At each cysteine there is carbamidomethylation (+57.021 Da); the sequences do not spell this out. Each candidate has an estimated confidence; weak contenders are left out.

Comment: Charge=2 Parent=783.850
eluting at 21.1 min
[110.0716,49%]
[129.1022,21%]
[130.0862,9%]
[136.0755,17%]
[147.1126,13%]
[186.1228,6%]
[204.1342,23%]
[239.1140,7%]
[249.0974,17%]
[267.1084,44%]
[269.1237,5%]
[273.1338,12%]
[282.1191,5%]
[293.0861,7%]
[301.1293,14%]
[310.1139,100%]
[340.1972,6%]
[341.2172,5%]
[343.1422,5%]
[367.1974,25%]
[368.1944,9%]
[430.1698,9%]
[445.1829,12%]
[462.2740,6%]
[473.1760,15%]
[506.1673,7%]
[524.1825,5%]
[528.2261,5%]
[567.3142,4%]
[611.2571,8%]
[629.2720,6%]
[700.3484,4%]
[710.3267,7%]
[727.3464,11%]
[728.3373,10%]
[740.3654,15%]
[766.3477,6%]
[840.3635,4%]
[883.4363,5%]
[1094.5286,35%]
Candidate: (carb)-EHYPNGVCTVYGK (strong)
Molecular formula: C68H99N19O22S
Calculated monoisotopic mass: 1565.6933 Da
Share of listed intensity explained: 71%
Bonds covered: 8 of 12
Measured neutral mass: 1565.685 Da
Explained peaks: y_1 147.1126; y_2 204.1342; y_3 367.1974; y_5 567.3142; y_6 727.3464; y_8 883.4363; y_10 1094.5286; b_2 310.1139; b_3 473.1760; b_7 840.3635; y_1-H2O 129.1022; y_1-NH3 130.0862; y_2-H2O 186.1228; a_2 282.1191; a_3 445.1829; int(PNG) 269.1237; int(HY-CO) 273.1338; int(HY) 301.1293; int(PNGV) 368.1944; int(PNGVC) 528.2261; int(PNGVCT) 629.2720; Imm-H 110.0716; Imm-Y 136.0755

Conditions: Taxon: Homo sapiens. Digestion: trypsin. Frag. method: HCD.